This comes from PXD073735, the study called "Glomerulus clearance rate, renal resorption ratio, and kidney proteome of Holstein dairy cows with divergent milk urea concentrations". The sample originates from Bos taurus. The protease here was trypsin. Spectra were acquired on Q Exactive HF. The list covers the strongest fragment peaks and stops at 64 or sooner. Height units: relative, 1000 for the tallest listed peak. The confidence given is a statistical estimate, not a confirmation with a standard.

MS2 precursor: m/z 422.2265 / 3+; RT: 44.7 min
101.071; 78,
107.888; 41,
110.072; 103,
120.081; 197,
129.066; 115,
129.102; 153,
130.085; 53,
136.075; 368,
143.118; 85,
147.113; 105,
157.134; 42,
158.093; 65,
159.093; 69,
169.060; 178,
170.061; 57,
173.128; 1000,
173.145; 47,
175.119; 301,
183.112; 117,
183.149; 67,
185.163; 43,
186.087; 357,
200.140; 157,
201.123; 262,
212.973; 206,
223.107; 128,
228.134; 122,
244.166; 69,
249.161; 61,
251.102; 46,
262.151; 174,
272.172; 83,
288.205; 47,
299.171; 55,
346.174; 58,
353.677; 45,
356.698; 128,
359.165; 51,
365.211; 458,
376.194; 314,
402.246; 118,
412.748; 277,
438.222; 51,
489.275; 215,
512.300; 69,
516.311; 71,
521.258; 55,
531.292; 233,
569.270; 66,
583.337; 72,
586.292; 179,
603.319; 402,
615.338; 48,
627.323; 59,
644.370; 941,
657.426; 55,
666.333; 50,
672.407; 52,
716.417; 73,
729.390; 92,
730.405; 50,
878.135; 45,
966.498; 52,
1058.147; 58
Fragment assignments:
m/z 101.071: Imm-Q
m/z 136.075: Imm-Y
m/z 158.093: a2
m/z 169.060: b2-NH3
m/z 175.119: y1
m/z 186.087: b2
m/z 262.151: y2
m/z 299.171: b3
m/z 359.165: y3-NH3
m/z 376.194: y3
m/z 489.275: y4
m/z 531.292: y9-H2O^2
m/z 586.292: y5-NH3
m/z 603.319: y5
m/z 966.498: y8
Sequence: GQISYINLNSR 99%
PTMs: none; Elemental formula: C54H89N17O18; Calculated mass: 1263.6571 Da; Cleavages seen: 7 of 10; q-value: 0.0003; Neutral mass: 1263.658 Da